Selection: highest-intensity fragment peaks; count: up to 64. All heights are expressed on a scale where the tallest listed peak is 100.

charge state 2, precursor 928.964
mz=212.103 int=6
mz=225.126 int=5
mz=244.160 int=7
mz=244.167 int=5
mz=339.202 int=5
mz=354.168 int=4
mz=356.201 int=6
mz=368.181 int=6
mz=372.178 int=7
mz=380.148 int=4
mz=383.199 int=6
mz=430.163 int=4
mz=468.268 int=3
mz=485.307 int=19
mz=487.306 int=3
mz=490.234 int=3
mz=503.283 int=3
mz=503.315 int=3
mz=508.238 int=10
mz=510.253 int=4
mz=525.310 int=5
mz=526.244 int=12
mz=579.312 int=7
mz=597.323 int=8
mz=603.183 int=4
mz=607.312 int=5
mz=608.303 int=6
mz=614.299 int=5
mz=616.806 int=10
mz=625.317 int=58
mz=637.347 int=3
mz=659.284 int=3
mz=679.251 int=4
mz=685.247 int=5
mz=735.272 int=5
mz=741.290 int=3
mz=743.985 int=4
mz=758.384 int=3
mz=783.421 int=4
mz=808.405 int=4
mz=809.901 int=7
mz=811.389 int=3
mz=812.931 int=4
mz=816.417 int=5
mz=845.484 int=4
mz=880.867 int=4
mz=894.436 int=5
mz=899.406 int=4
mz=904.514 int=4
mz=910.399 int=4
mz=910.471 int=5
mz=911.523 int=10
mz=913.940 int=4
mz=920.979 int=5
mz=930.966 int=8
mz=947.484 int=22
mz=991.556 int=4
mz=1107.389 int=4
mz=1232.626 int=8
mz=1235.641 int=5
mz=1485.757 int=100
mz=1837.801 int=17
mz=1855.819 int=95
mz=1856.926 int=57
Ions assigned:
b2-H2O	225.126
b3-H2O	354.168
b3	372.178
y5-H2O	485.307
y5	503.315
b5-H2O	508.238
b5	526.244
a6	597.323
b6-H2O	607.312
y12-NH3²⁺	608.303
y12²⁺	616.806
b6	625.317
y12	1232.626
y15	1485.757
precursor	1856.926
Putative peptide: EIEPGVPGIDESMATLAK
Confidence: 0.60

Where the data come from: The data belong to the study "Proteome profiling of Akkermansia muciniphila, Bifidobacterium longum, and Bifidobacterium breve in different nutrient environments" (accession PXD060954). The sample material stems from Akkermansia muciniphila ATCC BAA-835. Sample conditions: strain: ATCC BAA-835; treatment: monoculture; medium: BHI base medium; material: cell pellet; time: 24 h. The proteins were cleaved with trypsin. Data acquired on timsTOF Pro.